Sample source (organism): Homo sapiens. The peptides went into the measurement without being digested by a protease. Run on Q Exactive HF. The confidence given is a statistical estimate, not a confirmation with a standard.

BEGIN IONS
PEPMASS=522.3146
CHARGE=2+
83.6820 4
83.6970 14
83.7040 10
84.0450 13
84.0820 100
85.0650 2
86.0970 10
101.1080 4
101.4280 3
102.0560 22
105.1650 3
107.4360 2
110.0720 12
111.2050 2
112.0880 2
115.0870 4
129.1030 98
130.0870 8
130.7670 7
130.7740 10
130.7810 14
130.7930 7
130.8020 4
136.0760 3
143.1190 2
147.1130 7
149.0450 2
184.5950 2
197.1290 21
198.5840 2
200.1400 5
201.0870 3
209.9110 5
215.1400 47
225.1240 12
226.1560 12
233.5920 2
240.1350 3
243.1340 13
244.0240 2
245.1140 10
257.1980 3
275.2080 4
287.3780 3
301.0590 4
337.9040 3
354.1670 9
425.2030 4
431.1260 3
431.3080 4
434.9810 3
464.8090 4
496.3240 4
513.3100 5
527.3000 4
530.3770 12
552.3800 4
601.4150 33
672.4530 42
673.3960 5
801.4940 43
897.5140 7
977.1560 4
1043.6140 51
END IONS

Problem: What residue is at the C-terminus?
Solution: Lysine (K)

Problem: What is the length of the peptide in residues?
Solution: It contains 9 residues.

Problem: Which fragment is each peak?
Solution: 84.08 is imm K-NH3, 129.10 is y1-H2O, 1043.61 is precursor, 215.14 is a2, 801.49 is y7, 672.45 is y6, 601.42 is y5, 102.06 is a1, 243.13 is b2, 84.05 is imm E-H2O, 530.38 is y4, 225.12 is b2-H2O, 86.10 is imm L/I, 354.17 is b3-H2O, 130.09 is y1-NH3, 147.11 is y1, 897.51 is b8, 513.31 is precursor-H2O^2, 101.11 is imm K, 425.20 is b4-H2O, 431.31 is y3, 275.21 is y2, 257.20 is y2-H2O, 112.09 is imm R-NH3

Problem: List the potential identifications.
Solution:
- ELEAAVRKK - near certain, 99%

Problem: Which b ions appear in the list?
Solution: b2 and b8.